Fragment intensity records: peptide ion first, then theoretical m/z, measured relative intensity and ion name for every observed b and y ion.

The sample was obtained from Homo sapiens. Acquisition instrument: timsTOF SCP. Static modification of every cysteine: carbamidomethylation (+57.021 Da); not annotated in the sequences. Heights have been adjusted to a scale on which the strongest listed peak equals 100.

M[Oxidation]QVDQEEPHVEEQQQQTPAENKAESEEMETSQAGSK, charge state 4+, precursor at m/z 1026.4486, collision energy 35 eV
1062.4735=87% [y20^2+];
1011.9496=73% [y19^2+];
990.4236=100% [b16^2+];
876.3404=55% [b7];
807.3843=41% [y8];
618.2552=64% [b5];
577.2940=94% [y6];
555.7297=71% [b9^2+];
490.2620=86% [y5];
375.1697=78% [b3];
276.1013=20% [b2]

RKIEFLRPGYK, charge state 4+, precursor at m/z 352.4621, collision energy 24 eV
1122.6306=42% [y9];
880.5040=24% [y7];
787.4825=35% [b6];
733.4355=36% [y6];
674.3984=29% [b5];
620.3515=55% [y5];
527.3300=64% [b4];
520.8218=100% [b8^2+];
505.2769=43% [y8^2+];
472.2954=99% [b7^2+];
464.2504=61% [y4];
440.7556=85% [y7^2+];
398.2874=36% [b3];
367.2214=87% [y6^2+];
367.1976=32% [y3];
310.6794=77% [y5^2+];
310.1761=54% [y2];
285.2033=62% [b2]

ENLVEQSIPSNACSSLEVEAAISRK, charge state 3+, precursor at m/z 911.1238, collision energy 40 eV
1529.6901=15% [b14];
1138.5630=38% [y21^2+];
1074.0417=23% [y20^2+];
1010.5153=46% [b9];
1010.0124=100% [y19^2+];
913.4625=48% [b8];
909.9543=59% [y17^2+];
873.5153=25% [y8];
800.3785=12% [b7];
713.3464=51% [b6];
585.2878=16% [b5];
503.3300=28% [y4];
456.2453=43% [b4];
357.1768=47% [b3];
244.0928=41% [b2]

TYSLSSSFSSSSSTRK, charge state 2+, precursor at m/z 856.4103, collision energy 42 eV
1160.5542=55% [y11];
1073.5222=70% [y10];
986.4902=50% [y9];
839.4218=99% [y8];
752.3897=55% [y7];
665.3577=93% [y6];
639.2985=51% [b6];
578.3256=99% [y5];
552.2664=98% [b5];
491.2936=58% [y4];
465.2344=81% [b4];
352.1503=100% [b3];
265.1183=95% [b2]

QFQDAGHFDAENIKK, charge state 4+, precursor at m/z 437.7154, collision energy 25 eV
817.4414=32% [y7];
736.8600=19% [y13^2+];
702.4145=75% [y6];
672.8307=47% [y12^2+];
647.2784=33% [b6];
631.3774=46% [y5];
615.3173=52% [y11^2+];
579.7988=100% [y10^2+];
551.2880=56% [y9^2+];
502.3347=68% [y4];
482.7585=31% [y8^2+];
388.2918=78% [y3];
275.2078=57% [y2]

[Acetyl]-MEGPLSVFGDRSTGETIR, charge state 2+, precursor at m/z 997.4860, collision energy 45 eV
919.4955=60% [y8];
575.3148=68% [y5];
570.2592=100% [b5];
457.1751=42% [b4];
389.2507=63% [y3]

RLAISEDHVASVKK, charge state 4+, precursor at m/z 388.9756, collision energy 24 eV
785.4152=22% [b7];
631.4138=29% [y6];
590.3094=26% [b11^2+];
550.2908=43% [y10^2+];
541.3456=50% [b5];
532.3453=36% [y5];
506.7747=37% [y9^2+];
461.7407=37% [b8^2+];
461.3082=41% [y4];
454.3136=40% [b4];
442.2534=33% [y8^2+];
384.7400=11% [y7^2+];
374.2762=34% [y3];
341.2296=100% [b3];
275.2078=38% [y2];
270.1924=28% [b2]

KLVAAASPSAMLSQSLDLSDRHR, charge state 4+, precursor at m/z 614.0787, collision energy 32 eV
1027.5604=45% [b11];
896.5200=45% [b10];
858.4283=100% [y15^2+];
825.4828=24% [b9];
814.9123=48% [y14^2+];
783.4220=22% [y6];
779.3937=59% [y13^2+];
713.8735=38% [y12^2+];
657.3315=50% [y11^2+];
641.3981=30% [b7];
614.3419=51% [b13^2+];
613.8154=37% [y10^2+];
549.7861=69% [y9^2+];
514.2839=29% [b11^2+];
483.3289=38% [b5];
468.2790=51% [y3]

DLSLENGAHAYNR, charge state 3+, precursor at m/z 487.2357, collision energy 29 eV
1031.4653=25% [y9];
902.4227=18% [y8];
788.3798=38% [y7];
731.3583=32% [y6];
660.3212=51% [y5];
572.7783=80% [y10^2+];
558.2770=78% [b5];
523.2623=43% [y4];
516.2363=90% [y9^2+];
452.2252=59% [y3];
451.7150=65% [y8^2+];
394.6935=100% [y7^2+];
316.1503=49% [b3];
289.1619=62% [y2]

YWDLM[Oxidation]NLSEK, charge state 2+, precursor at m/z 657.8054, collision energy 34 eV
1151.5402=46% [y9];
965.4608=83% [y8];
850.4339=11% [y7];
737.3498=100% [y6];
725.2963=56% [b5];
590.3144=33% [y5];
476.2715=31% [y4];
465.1768=37% [b3];
363.1874=72% [y3];
350.1499=49% [b2];
276.1554=57% [y2]